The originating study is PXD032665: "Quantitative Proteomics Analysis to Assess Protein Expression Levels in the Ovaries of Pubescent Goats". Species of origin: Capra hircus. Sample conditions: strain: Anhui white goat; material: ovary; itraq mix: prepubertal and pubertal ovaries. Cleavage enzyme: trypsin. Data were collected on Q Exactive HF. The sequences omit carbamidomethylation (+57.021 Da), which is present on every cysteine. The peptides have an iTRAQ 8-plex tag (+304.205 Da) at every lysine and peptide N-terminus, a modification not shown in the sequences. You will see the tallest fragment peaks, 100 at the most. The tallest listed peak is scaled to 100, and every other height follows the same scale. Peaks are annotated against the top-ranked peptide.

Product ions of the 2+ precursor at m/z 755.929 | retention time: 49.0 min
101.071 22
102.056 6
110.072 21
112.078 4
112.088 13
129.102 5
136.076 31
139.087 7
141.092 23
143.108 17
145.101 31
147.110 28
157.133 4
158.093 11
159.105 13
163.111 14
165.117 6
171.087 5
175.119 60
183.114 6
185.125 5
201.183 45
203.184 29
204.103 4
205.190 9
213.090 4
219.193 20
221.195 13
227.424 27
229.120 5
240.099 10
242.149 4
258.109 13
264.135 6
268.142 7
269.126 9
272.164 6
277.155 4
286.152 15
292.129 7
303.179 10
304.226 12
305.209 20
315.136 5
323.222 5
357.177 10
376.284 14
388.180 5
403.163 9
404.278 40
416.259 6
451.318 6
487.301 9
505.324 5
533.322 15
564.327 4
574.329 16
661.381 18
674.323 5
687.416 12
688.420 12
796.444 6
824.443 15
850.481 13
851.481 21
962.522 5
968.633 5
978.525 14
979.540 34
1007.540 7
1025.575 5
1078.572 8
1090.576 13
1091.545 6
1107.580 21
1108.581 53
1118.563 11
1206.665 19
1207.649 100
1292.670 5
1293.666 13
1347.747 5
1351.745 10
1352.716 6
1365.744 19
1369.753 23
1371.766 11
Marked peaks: [(175.119, "y1"), (303.179, "y2"), (416.259, "y3"), (487.301, "y4"), (574.329, "y5"), (687.416, "y6"), (850.481, "y7"), (978.525, "y8"), (1107.580, "y9"), (404.278, "b1"), (533.322, "b2"), (661.381, "b3"), (824.443, "b4"), (158.093, "y1-NH3"), (286.152, "y2-NH3"), (1007.540, "b6-NH3"), (1078.572, "b7-NH3"), (376.284, "a1"), (505.324, "a2"), (796.444, "a4"), (101.071, "imm Q"), (102.056, "imm E"), (112.088, "imm R-NH3"), (136.076, "imm Y")]
Proposed peptide: VEQYLSAIQR
Conf.: almost certain
Alternative assignments: none in contention
Elemental formula: C60[13C]7H111N18[15N]O20 | Calculated monoisotopic mass: 1509.8458 Da | Matched intensity: 31% | Backbone bonds with an ion: 9 of 9 | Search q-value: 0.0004 | Order not shown by the fragments: none